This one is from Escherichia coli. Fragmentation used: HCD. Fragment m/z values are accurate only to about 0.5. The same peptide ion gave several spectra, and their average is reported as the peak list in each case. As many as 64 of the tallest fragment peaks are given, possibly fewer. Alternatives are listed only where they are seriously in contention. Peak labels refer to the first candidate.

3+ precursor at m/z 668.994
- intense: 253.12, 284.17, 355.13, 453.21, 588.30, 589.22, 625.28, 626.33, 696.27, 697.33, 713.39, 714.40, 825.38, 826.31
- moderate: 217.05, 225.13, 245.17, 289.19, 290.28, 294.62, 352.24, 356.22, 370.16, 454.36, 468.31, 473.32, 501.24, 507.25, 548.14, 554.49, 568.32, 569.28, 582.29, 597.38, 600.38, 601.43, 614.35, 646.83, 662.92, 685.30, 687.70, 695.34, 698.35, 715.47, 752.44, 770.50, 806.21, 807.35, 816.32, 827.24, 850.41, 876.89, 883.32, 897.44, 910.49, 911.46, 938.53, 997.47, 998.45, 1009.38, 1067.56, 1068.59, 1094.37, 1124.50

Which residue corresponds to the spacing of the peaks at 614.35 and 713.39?
A gap of 99.04 fits valine (V), residue mass 99.07.

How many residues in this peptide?
19 amino acid residues.

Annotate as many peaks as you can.
453.21 [y3], 568.32 [y4], 625.28 [y5], 696.27 [y6], 825.38 [y7], 938.53 [y8], 1009.38 [y9], 1124.50 [y10], 501.24 [b5], 614.35 [b6], 713.39 [b7], 1067.56 [b11], 454.36 [y3 13C], 626.33 [y5 13C], 697.33 [y6 13C], 826.31 [y7 13C], 1068.59 [b11 13C]

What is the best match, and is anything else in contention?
{"IGGSWLVPADALEAGDYDR": "99%"}

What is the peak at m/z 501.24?
m/z 501.24 is labelled b5, which refers to the first 5 residues (IGGSW), charge 1+.

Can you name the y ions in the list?
y3, y4, y5, y6, y7, y8, y9 and y10.

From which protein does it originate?
KHG/KDPG aldolase (eda, P0A955), residues 181 to 199.